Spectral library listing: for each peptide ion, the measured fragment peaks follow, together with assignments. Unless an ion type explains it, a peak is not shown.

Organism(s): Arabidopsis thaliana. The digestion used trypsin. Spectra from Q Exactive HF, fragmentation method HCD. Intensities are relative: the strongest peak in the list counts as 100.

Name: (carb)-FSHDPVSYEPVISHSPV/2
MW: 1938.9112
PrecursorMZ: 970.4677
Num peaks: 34
110.072 42 immonium H
120.081 15 immonium F
136.076 15 immonium Y
185.093 5 internal-SP
215.139 29 y2+
225.098 22 internal-SH
253.094 22 internal-HD
302.173 20 y3+
312.129 19 internal-SHS
340.126 24 internal-SHD
387.178 10 a3+
415.173 25 b3+
425.216 6 internal-ISHS
439.225 8 y4+
526.259 22 y5+
530.199 100 b4+
621.335 11 y6-H2O+
639.345 11 y6+
726.322 21 b6+
810.879 5 b14-H2O++
811.377 10 b14-H2O++ M+1
835.472 28 y8+
863.399 17 b15++
875.418 4 y16++
961.458 6 parent-H2O++
961.958 14 parent-NH3++
1105.452 24 b9+
1127.564 5 y10+
1196.580 18 y11-H2O+
1214.602 11 y11+
1301.574 5 b11+
1392.710 6 y13-H2O+
1410.724 42 y13+
1414.672 6 b12+
Posterior probability: 85%

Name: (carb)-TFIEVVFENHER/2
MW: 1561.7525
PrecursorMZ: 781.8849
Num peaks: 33
102.056 4 immonium E
110.071 2 immonium H
120.081 62 immonium F
145.061 2 b1+
175.119 13 y1+
201.124 3 internal-EV-CO
215.138 2 internal-IE-CO
219.150 4 internal-VF-CO
229.119 3 internal-EV
233.165 10 internal-FI-CO
243.133 15 internal-IE
247.145 3 internal-VF
261.161 4 internal-FI
274.119 100 b2-H2O+
292.129 52 b2+
304.163 5 y2+
342.202 4 internal-IEV
377.219 11 a3+
390.201 16 internal-FIE
405.214 58 b3+
441.220 5 y3+
489.272 4 internal-FIEV
534.257 57 b4+
555.266 15 y4+
579.781 2 y9++
633.326 18 b5+
636.323 2 y10++
684.310 20 y5+
831.374 59 y6+
930.445 68 y7+
1029.511 46 y8+
1158.553 58 y9+
1271.634 10 y10+
Posterior probability: 90%

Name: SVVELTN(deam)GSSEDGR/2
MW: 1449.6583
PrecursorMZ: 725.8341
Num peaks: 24
159.113 40 a2+
175.119 11 y1+
187.108 62 b2+
189.086 10 internal-TN(deam)-CO
201.123 17 internal-VE-CO
215.139 7 internal-LT
217.081 37 internal-TN(deam)
229.118 55 internal-VE
232.141 28 y2+
286.175 48 b3+
312.157 6 internal-LTN(deam)-H2O
330.166 36 internal-LTN(deam)
342.201 26 internal-VEL
397.206 9 b4-H2O+
415.218 44 b4+
500.305 7 a5+
528.305 9 b5+
623.779 8 y12-H2O++
707.296 30 y7+
822.322 72 y8+
923.373 100 y9+
1036.457 31 y10+
1165.488 32 y11+
1264.565 10 y12+
Posterior probability: 99%

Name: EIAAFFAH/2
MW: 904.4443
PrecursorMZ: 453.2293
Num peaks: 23
102.056 6 a1+
110.072 36 immonium H
115.087 9 internal-AA-CO
120.081 31 immonium F
143.082 7 internal-AA
156.077 98 y1+
191.117 6 internal-AF-CO
209.103 7 y2-H2O+
215.139 100 a2+
219.111 6 internal-AF
225.123 4 b2-H2O+
227.114 50 y2+
243.134 19 b2+
290.149 5 internal-AAF
295.146 4 internal-FF
296.161 41 b3-H2O+
366.180 7 internal-AFF
367.199 5 b4-H2O+
374.184 34 y3+
437.217 4 internal-AAFF
521.251 43 y4+
592.286 21 y5+
663.324 26 y6+
Posterior probability: 99%

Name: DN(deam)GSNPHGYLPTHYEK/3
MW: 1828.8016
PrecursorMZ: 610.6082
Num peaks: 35
110.072 54 immonium H
129.102 19 y1-H2O+
130.086 14 y1-NH3+
136.076 28 immonium Y
147.113 19 y1+
173.056 11 internal-N(deam)G
202.082 9 internal-SN
207.124 10 internal-PH-CO
213.050 21 b2-H2O+
231.061 46 b2+
235.119 24 internal-PH
258.145 12 y2-H2O+
270.072 14 b3-H2O+
276.157 16 y2+
288.083 14 b3+
301.128 12 internal-HY
357.108 16 b4-H2O+
387.692 40 y6++
439.219 27 y3+
568.285 12 internal-PHGYL
576.280 25 y4+
622.806 26 y10++
662.329 15 y11-H2O++
671.333 38 y11++
677.325 17 y5+
756.373 9 y6-H2O+
771.870 26 y13++
774.379 100 y6+
800.383 58 y14++
857.895 21 y15++
887.464 14 y7+
925.345 12 b9-H2O+
943.360 12 b9+
1056.442 11 b10+
1107.544 30 y9+
Posterior probability: 99%

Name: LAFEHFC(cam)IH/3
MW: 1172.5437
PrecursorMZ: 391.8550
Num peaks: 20
110.072 61 immonium H
120.081 100 immonium F
156.077 66 y1+
157.134 23 a2+
185.129 4 b2+
191.118 28 internal-AF-CO
219.113 10 internal-AF
249.098 3 internal-EH-H2O
249.124 6 internal-FE-CO
267.110 4 internal-EH
269.160 6 y2+
277.117 5 internal-FE
357.164 17 y5++
412.680 5 y6-H2O++
414.179 4 internal-FEH
429.193 11 y3+
530.737 6 y8++
558.250 6 y4-H2O+
576.260 21 y4+
713.319 11 y5+
Posterior probability: 99%